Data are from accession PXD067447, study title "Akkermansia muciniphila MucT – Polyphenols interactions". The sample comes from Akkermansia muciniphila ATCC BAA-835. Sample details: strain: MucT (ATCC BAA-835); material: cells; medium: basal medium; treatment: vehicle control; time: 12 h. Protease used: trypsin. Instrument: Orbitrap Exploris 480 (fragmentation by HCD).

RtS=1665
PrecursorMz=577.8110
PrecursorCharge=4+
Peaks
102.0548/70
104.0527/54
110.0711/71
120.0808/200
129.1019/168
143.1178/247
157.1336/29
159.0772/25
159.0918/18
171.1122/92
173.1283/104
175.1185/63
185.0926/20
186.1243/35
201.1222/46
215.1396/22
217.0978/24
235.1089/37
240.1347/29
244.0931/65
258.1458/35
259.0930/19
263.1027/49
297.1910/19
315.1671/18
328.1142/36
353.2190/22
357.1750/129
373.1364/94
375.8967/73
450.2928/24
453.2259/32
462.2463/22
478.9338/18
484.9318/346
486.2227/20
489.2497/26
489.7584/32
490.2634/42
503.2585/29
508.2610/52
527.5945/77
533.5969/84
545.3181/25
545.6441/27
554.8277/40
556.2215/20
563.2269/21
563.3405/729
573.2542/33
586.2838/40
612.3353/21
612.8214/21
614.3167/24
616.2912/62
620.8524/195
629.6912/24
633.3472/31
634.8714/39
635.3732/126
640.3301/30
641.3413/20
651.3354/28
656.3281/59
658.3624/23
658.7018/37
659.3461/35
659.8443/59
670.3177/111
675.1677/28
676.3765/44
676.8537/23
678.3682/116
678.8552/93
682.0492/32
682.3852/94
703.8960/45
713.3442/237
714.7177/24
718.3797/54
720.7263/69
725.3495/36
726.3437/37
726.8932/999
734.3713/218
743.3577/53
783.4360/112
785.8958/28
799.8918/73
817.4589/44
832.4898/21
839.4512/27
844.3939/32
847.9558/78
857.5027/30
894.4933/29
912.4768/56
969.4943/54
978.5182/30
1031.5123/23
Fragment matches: y_1 (175.1185), y_7²⁺ (450.2928), y_9²⁺ (563.3405), y_9³⁺ (375.8967), y_10²⁺ (620.8524), y_11²⁺ (678.3682), y_12²⁺ (726.8932), y_12³⁺ (484.9318), y_13²⁺ (783.4360), y_14²⁺ (847.9558), y_15²⁺ (912.4768), y_16²⁺ (969.4943), b_2 (171.1122), b_3 (258.1458), b_6 (614.3167), b_7 (743.3577), y_9-NH3²⁺ (554.8277), y_10-NH3²⁺ (612.3353), y_12-NH3²⁺ (718.3797), y_14-NH3²⁺ (839.4512), b_3-H2O (240.1347), b_4-H2O (353.2190), b_7-H2O (725.3495), a_2 (143.1178), int. SL-CO (173.1283), int. SL (201.1222), int. NE (244.0931), int. EE (259.0930), int. SLN (315.1671), int. PDD (328.1142), int. LNE (357.1750), int. NEE (373.1364), int. LNEE (486.2227), immonium E (102.0548)
Candidate: AVSLNEEIPDDPEVKEIVRR
Chance of being right: 99%
Other possibilities: none
Chemical formula: C99H166N28O35
Mass error: +3.4 ppm
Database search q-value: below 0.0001
Protein: Metallophosphoesterase (Amuc_0922, B2UQL9)
Residues: 276-295
Measured neutral mass: 2307.215 Da
Stretches of unproven order: A1-V2, P12-E13, V14-R19